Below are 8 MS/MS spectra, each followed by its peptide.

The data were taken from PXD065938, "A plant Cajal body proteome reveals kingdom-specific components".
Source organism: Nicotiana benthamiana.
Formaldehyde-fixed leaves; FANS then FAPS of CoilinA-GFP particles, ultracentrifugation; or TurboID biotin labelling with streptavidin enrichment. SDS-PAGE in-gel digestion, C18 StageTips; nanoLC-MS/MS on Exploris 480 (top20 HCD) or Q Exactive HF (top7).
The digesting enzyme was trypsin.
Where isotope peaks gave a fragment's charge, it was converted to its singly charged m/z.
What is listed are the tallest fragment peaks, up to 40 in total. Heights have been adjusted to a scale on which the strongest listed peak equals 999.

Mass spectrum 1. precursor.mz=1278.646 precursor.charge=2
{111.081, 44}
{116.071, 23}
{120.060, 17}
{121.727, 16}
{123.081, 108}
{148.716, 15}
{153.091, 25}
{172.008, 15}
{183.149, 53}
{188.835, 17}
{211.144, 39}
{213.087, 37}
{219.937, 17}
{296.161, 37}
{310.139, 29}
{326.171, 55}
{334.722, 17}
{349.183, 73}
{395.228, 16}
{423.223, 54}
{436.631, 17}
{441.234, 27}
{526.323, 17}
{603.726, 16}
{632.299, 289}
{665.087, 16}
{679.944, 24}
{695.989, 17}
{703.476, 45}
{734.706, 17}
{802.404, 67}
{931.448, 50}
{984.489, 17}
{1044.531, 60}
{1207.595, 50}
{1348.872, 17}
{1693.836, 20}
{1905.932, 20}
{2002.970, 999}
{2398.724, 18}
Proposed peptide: ETLPLPPDASNTLYIEGLPADSSR, probable, 90%
Ion assignments: 183.149 is int(LP-CO), 211.144 is int(LP), 213.087 is b2-H2O, 310.139 is int(PPD), 326.171 is b3-H2O, 349.183 is y3, 423.223 is b4-H2O, 441.234 is b4, 632.299 is y6, 802.404 is y8, 931.448 is y9, 1044.531 is y10, 1207.595 is y11, 1693.836 is y16, 1905.932 is y18, 2002.970 is y19

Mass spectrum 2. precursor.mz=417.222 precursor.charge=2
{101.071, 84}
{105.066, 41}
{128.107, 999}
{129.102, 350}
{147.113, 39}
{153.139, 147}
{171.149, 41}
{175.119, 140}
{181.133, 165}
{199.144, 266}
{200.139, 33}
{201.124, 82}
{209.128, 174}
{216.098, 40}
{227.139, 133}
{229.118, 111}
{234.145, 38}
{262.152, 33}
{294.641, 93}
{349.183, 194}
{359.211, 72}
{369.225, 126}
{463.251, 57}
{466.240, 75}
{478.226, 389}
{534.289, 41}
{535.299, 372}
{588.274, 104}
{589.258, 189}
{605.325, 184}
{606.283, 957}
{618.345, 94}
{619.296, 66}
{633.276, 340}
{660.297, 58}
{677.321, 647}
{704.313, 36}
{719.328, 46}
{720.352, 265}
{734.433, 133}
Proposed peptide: IDAASAASK, probable, 85%
Ion assignments: 129.102 is y1-H2O, 147.113 is y1, 201.124 is a2, 229.118 is b2, 234.145 is y2, 463.251 is y5, 534.289 is y6, 605.325 is y7, 720.352 is y8

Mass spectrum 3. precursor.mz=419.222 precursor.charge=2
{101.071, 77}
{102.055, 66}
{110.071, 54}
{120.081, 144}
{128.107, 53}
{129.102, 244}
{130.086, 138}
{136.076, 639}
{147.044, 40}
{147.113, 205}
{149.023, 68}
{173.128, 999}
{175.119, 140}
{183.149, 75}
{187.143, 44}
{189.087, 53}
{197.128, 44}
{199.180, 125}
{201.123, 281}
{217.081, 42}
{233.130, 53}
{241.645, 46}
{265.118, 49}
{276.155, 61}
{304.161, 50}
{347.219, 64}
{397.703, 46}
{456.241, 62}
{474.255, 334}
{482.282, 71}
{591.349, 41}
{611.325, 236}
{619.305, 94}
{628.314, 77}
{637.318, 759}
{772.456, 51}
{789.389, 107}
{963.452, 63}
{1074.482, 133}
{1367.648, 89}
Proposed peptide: TVYPTEK, probable, 95%
Ion assignments: 102.055 is immonium E, 129.102 is y1-H2O, 130.086 is y1-NH3, 136.076 is immonium Y, 147.113 is y1, 173.128 is a2, 201.123 is b2, 276.155 is y2, 456.241 is y4-H2O, 474.255 is y4, 619.305 is y5-H2O, 637.318 is y5

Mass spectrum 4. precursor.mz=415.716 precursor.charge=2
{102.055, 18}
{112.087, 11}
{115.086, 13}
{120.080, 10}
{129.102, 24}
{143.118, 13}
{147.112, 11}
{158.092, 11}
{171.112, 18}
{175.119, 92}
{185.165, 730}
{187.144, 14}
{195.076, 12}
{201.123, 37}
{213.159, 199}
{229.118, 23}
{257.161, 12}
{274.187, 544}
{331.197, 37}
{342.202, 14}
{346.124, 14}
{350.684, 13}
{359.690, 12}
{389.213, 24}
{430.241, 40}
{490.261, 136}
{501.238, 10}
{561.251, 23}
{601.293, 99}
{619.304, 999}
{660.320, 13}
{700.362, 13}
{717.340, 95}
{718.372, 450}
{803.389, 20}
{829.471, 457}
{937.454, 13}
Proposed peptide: LGVDDPSK, probable, 90%
Ion assignments: 129.102 is y1-H2O, 143.118 is a2, 147.112 is y1, 171.112 is b2, 331.197 is y3, 561.251 is y5, 660.320 is y6, 717.340 is y7

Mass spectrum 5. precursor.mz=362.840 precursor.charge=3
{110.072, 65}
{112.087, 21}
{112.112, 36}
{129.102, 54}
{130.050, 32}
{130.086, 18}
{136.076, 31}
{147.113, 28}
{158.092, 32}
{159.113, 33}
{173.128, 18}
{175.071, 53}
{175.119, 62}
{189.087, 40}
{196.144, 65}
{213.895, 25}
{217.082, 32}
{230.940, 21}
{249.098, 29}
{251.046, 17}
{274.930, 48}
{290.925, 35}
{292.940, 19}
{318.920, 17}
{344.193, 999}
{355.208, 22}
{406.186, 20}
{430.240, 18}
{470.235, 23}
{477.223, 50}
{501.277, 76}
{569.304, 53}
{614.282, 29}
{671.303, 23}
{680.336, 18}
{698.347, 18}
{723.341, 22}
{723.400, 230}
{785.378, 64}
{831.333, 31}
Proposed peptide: DSVSEVDHAK, probable, 90%
Ion assignments: 110.072 is immonium H, 129.102 is y1-H2O, 130.086 is y1-NH3, 147.113 is y1, 175.071 is a2, 355.208 is y3, 470.235 is y4, 569.304 is y5, 680.336 is y6-H2O, 698.347 is y6, 785.378 is y7

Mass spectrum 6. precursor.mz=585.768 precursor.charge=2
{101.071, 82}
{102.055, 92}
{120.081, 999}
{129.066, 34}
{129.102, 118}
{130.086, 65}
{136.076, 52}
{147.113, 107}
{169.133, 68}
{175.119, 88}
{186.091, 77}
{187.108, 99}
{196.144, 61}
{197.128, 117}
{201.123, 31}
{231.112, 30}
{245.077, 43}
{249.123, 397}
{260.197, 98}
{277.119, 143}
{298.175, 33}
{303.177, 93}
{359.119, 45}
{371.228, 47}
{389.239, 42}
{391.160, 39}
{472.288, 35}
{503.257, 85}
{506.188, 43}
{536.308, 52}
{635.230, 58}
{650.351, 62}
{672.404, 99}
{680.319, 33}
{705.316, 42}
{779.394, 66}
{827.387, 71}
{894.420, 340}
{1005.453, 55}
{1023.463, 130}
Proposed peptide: FEDENFELK, secure, 99%
Ion assignments: 102.055 is immonium E, 120.081 is immonium F, 129.102 is y1-H2O, 130.086 is y1-NH3, 147.113 is y1, 245.077 is int(ED), 249.123 is a2, 260.197 is y2, 277.119 is b2, 359.119 is int(DEN), 371.228 is y3-H2O, 389.239 is y3, 391.160 is int(ENF), 506.188 is int(DENF), 536.308 is y4, 635.230 is b5, 650.351 is y5, 779.394 is y6, 894.420 is y7, 1005.453 is y8-H2O, 1023.463 is y8

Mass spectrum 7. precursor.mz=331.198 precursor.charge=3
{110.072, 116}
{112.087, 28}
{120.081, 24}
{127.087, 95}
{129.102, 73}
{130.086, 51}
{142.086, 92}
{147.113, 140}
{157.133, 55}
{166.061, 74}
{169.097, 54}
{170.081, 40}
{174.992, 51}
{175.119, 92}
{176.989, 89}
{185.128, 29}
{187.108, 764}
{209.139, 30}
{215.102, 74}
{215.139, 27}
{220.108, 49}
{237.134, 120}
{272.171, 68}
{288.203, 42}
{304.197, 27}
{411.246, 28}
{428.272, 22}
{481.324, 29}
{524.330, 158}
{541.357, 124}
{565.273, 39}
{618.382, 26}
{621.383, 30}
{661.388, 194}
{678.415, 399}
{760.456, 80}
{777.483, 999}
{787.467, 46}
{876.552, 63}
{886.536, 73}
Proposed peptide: DVVHLRPR, secure, 99%
Ion assignments: 110.072 is immonium H, 112.087 is immonium R-NH3, 175.119 is y1, 187.108 is a2, 209.139 is int(VH-CO), 215.102 is b2, 237.134 is int(VH), 272.171 is y2, 411.246 is y3-NH3, 428.272 is y3, 524.330 is y4-NH3, 541.357 is y4, 661.388 is y5-NH3, 678.415 is y5, 760.456 is y6-NH3, 777.483 is y6, 876.552 is y7

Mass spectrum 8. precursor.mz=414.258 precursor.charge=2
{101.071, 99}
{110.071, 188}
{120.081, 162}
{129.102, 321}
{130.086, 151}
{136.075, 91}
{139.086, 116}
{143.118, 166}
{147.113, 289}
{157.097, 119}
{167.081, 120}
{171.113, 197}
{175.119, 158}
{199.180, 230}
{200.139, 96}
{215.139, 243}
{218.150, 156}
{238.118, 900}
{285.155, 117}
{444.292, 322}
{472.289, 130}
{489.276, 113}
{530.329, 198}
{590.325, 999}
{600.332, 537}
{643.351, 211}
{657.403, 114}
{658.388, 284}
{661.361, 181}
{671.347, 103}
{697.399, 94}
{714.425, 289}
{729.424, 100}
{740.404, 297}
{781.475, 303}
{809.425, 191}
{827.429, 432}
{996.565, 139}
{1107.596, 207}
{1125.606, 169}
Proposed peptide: LGNVGVIR, secure, 99%
Ion assignments: 143.118 is a2, 171.113 is b2, 175.119 is y1, 285.155 is b3, 444.292 is y4, 657.403 is y6, 697.399 is y7-NH3, 714.425 is y7